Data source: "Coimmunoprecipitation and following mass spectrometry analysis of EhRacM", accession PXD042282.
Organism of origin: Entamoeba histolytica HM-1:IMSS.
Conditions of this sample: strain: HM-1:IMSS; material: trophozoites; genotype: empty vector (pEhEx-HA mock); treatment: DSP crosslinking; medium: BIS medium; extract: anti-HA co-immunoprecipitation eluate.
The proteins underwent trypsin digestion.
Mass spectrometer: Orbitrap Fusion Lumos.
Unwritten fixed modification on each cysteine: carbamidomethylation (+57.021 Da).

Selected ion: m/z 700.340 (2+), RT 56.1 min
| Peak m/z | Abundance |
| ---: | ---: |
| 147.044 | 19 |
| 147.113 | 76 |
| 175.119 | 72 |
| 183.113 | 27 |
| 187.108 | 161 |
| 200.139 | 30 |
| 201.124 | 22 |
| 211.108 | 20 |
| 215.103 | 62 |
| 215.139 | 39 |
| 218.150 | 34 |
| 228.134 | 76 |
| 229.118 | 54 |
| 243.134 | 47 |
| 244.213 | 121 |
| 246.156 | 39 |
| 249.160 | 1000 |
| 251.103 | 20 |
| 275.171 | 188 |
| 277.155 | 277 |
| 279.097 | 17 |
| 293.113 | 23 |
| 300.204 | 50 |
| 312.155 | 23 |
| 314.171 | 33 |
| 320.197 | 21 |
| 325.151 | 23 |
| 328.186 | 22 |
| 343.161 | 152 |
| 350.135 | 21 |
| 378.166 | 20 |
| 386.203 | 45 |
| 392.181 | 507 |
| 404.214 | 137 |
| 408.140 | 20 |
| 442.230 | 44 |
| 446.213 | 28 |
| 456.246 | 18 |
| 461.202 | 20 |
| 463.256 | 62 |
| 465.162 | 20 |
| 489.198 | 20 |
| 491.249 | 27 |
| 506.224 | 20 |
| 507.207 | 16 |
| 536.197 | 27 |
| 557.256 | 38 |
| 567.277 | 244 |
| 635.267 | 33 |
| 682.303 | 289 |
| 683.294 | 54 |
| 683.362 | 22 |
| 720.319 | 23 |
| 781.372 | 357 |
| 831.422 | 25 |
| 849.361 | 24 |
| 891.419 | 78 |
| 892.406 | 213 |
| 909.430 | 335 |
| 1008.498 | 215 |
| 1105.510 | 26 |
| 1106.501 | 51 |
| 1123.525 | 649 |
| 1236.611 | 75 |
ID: YLDVQVDYEGAK (confidence 0.99)
Modified residues: none; Molecular formula: C63H94N14O22; Calculated mass: 1398.6667 Da; Bonds covered: 11 of 11; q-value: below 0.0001; Precursor neutral mass: 1398.665 Da; Order not shown by the fragments: none
Labelled peaks:
| m/z | ion |
|---|---|
| 147.113 | y1 |
| 187.108 | internal DV-CO |
| 200.139 | y2-H2O |
| 201.124 | y2-NH3 |
| 215.103 | internal DV |
| 218.150 | y2 |
| 228.134 | internal VQ |
| 229.118 | internal LD |
| 249.160 | a2 |
| 251.103 | internal DY-CO |
| 275.171 | y3 |
| 277.155 | b2 |
| 279.097 | internal DY |
| 293.113 | internal YE |
| 328.186 | internal LDV |
| 343.161 | internal DVQ |
| 350.135 | internal YEG |
| 378.166 | internal VDY |
| 386.203 | y4-H2O |
| 392.181 | b3 |
| 404.214 | y4 |
| 408.140 | internal DYE |
| 442.230 | internal DVQV |
| 446.213 | y8-H2O++ |
| 456.246 | internal LDVQ |
| 463.256 | a4 |
| 465.162 | internal DYEG |
| 491.249 | b4 |
| 506.224 | internal QVDY |
| 507.207 | internal VDYE |
| 567.277 | y5 |
| 682.303 | y6 |
| 781.372 | y7 |
| 891.419 | y8-H2O |
| 892.406 | y8-NH3 |
| 909.430 | y8 |
| 1008.498 | y9 |
| 1105.510 | y10-H2O |
| 1106.501 | y10-NH3 |
| 1123.525 | y10 |
| 1236.611 | y11 |